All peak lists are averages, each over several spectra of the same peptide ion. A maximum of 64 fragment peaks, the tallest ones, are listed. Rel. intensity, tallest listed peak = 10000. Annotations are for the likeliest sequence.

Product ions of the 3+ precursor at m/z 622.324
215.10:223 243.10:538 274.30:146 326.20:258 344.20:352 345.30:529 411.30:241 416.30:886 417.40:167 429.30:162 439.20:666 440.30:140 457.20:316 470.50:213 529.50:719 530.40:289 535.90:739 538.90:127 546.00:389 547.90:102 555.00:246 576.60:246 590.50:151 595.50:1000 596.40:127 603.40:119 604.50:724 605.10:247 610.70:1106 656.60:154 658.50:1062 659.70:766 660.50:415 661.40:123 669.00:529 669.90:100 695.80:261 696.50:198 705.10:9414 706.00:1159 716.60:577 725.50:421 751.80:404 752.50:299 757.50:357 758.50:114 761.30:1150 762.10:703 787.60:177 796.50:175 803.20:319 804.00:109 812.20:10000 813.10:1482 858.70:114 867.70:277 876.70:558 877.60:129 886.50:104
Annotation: 345.30 = y3+, 416.30 = y4+, 529.50 = y5+, 658.50 = y6+, 757.50 = y7+, 576.60 = y10++, 705.10 = y12++, 812.20 = y14++, 876.70 = y15++, 243.10 = b2+, 344.20 = b3+, 555.00 = b9++, 604.50 = b10++, 669.00 = b11++, 725.50 = b12++, 326.20 = b3-H2O+, 595.50 = b10-H2O++, 215.10 = a2+, 761.30 = y13++ or b13++, 417.40 = y4+ isotope, 530.40 = y5+ isotope, 758.50 = y7+ isotope
Possible peptides:
1) IETLPC(cam)HQEVELAAVR (99%)
Modifications: carbamidomethylation on C6
Backbone bonds with an ion: 10 of 15

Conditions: Sample: Gallus gallus. Precursors were fragmented using CID. Expect fragment mass errors of up to 0.5 m/z.